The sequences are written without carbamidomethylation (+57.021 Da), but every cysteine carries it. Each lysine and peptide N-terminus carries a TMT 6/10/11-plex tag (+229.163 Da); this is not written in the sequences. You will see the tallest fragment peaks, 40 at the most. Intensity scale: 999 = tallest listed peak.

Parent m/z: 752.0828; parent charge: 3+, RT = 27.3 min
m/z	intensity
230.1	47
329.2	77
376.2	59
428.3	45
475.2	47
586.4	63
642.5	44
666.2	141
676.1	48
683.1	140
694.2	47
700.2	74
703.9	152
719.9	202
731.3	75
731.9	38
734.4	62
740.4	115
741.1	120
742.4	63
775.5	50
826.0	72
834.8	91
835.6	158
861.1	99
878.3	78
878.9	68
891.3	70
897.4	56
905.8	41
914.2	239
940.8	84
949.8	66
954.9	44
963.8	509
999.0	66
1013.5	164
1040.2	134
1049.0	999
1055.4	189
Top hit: VVASPGQGQQFEIQASK plus a sodium ion in place of a proton (+21.982 Da), site not determined
Match probability: 0.90
Species: Escherichia coli | Observed mass: 2253.227 Da
Peak labels:
b1+: 329.2
y1+: 376.2
b2+: 428.3
b4+: 586.4
y10++: 694.2
b12-H2O++: 731.3
b6+ or b12++: 740.4
y5+: 775.5
y13-H2O++: 826.0
y13++: 834.8
b14++: 861.1
y14++: 878.3
y15++: 914.2
y16++: 963.8
y7-H2O+: 1055.4

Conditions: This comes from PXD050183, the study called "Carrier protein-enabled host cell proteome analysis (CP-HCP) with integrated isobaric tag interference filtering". Species of origin: Escherichia coli. Recorded for this sample: strain: DH5-alpha; material: cell lysate digest; medium: LB broth. Protease used: trypsin. Instrument = Orbitrap Fusion; fragmentation = CID. MS2 resolution: low (0.5 m/z tolerance).